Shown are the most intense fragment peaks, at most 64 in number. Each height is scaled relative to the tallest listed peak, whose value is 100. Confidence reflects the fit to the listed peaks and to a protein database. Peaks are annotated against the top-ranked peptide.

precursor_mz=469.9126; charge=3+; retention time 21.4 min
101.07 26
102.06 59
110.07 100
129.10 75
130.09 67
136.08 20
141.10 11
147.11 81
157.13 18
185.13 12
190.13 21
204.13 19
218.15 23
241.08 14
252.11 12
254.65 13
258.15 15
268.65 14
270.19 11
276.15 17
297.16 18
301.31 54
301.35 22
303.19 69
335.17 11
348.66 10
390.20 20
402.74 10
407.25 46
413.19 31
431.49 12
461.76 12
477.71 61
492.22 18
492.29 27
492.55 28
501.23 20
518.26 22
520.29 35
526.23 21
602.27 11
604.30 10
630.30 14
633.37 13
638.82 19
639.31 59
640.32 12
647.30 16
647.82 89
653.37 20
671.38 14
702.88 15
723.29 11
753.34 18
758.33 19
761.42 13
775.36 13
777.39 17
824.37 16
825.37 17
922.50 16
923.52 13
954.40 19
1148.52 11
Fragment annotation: 101.07 is Imm-Q, 102.06 is Imm-E, 129.10 is y1-H2O, 130.09 is y1-NH3, 136.08 is Imm-Y, 147.11 is y1, 258.15 is y2-H2O, 276.15 is y2, 390.20 is y3, 492.29 is a4, 501.23 is y4-NH3, 518.26 is y4, 520.29 is b4, 604.30 is y9²⁺, 633.37 is b5, 638.82 is y10-H2O²⁺, 639.31 is y10-NH3²⁺, 647.30 is y5, 647.82 is y10²⁺, 758.33 is y6-NH3, 761.42 is b6, 775.36 is y6
Ranked matches:
* ISRYIQEQNEK	99%
Modifications: none; Molecular formula: C60H98N18O21; Calculated mass: 1406.7154 Da; Error: +0.4 ppm; Protein match: Golgin subfamily A member 7B (GOLGA7B, Q9D428); Organism: Mus musculus; Residues whose order the peaks leave open: R3-Y4

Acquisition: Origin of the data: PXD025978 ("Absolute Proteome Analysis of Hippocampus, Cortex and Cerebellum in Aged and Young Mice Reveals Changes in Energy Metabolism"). Origin (species): Mus musculus. Label-free total protein approach proteomics comparing young (1 month) and aged (22 month) mouse brains. Hippocampus, frontal cortex and cerebellum from five animals per age group were analysed to assess age-related changes in energy metabolism and neurotransmission proteins. Experimental condition: strain: C57BL/10J; extract: SDS lysate, MED FASP LysC and trypsin digest. Digestion was done with trypsin. Recorded with HCD fragmentation (instrument: Q Exactive HF).